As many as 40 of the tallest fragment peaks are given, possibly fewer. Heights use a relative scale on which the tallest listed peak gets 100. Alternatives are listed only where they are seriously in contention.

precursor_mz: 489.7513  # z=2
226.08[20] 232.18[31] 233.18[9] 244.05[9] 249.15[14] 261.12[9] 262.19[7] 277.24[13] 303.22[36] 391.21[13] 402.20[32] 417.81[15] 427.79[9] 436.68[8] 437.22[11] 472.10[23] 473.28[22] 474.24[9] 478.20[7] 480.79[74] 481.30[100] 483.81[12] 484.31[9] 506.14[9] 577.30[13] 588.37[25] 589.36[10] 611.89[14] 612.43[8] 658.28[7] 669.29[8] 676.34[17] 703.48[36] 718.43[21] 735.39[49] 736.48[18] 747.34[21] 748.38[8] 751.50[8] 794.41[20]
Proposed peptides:
  GSVFDAVAGR (99%)
Mods: none
Error: -5.1 ppm
Matched intensity: 57%
Cleavages seen: 7 of 9
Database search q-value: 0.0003
Precursor neutral mass: 977.488 Da
Order not fixed by the main ion series: G1-S2, G9-R10
Ions assigned:
precursor-H2O^2+	480.79
y7	735.39
y3	303.22
y4	402.20
y2	232.18
y6	588.37
y5	473.28
b8	747.34
b3-H2O	226.08
y7 M+1	736.48
b7	676.34
y8^2+	417.81
b6	577.30
b4	391.21
y6 M+1	589.36
b5	506.14
b3	244.05
y5 M+1	474.24
b8 M+1	748.38
a5	478.20
b7-H2O	658.28

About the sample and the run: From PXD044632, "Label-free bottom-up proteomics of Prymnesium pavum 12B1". Source species: Prymnesium parvum. Sample details: strain: 12B1; material: lyophilized cell pellet; extract: tryptic peptides (urea/SDS lysate). Digestion was done with trypsin. For these measurements the instrument was Orbitrap Fusion and fragmentation was done by CID. Fragment masses are of low resolution, good to about 0.5 m/z.